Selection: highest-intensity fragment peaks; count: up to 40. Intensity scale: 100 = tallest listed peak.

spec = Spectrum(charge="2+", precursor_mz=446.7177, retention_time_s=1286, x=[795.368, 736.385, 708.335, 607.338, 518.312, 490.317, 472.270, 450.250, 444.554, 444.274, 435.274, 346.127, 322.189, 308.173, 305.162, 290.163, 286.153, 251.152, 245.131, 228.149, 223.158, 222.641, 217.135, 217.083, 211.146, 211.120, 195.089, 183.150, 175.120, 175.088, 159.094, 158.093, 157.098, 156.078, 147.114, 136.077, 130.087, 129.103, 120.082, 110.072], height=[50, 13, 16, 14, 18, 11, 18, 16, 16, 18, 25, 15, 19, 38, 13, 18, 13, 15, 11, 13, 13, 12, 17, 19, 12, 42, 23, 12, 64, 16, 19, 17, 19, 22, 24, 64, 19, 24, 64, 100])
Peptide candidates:
* PSEEFQR (confidence 0.95)
PTMs: none
Elemental formula: C38H57N11O14
Monoisotopic mass: 891.4086 Da
Precursor error: +13.7 ppm
Intensity explained: 28%
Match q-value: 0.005
Neutral mass: 891.421 Da
Annotated peaks:
Imm-F	120.082
y1	175.120
y6	795.368
a2	157.098
y1-NH3	158.093
y5	708.335
y3	450.250
SEE internal	346.127
y2-NH3	286.153

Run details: Species listed for the study: Rattus norvegicus and Clonorchis sinensis. Proteome characterisation of adult Clonorchis sinensis liver flukes, a carcinogenic parasite, to find excretory-secretory products, tegument proteins and outer surface proteins. Three fractions were each analysed once: 6-h culture supernatant, sequentially extracted tegument, and surface-biotinylated proteins purified by streptavidin. Sample details: time: adult stage. enzyme=trypsin. The data come from LTQ Orbitrap Elite.